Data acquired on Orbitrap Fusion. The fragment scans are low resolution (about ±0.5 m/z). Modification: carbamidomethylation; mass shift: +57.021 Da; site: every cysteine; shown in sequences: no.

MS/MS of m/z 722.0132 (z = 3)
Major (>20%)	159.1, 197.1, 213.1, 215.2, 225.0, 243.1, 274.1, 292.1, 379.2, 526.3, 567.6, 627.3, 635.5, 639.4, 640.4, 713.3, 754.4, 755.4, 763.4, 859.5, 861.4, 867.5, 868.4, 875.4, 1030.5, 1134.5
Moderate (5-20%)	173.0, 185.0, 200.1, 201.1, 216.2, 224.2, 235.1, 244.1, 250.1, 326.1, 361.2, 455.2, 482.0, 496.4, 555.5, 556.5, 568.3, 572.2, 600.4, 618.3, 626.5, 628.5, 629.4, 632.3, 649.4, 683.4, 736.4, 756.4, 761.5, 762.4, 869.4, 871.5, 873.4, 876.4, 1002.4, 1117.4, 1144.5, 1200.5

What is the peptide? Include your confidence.
GDSK[+8.0142]K[+8.0142]DDEENYLDLFSHK[+8.0142]
Probability correct: 99%

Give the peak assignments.
173.0 [b2] | 274.1 [y2-H2O] | 292.1 [y2] | 361.2 [y3-H2O] | 379.2 [y3] | 526.3 [y4] | 639.4 [y5] | 649.4 [b11(2+)] | 736.4 [y6-H2O] | 754.4 [y6] | 755.4 [y6 iso1] | 763.4 [b13(2+)] | 867.5 [y7] | 868.4 [y7 iso1] | 873.4 [b8-H2O] | 1030.5 [y8] | 1134.5 [b10] | 1144.5 [y9]

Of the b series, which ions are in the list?
b2, b10, b11 and b13.

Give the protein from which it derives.
KH domain-containing, RNA-binding, signal transduction-associated protein 1 (KHDRBS1, Q07666), residues 135 to 152.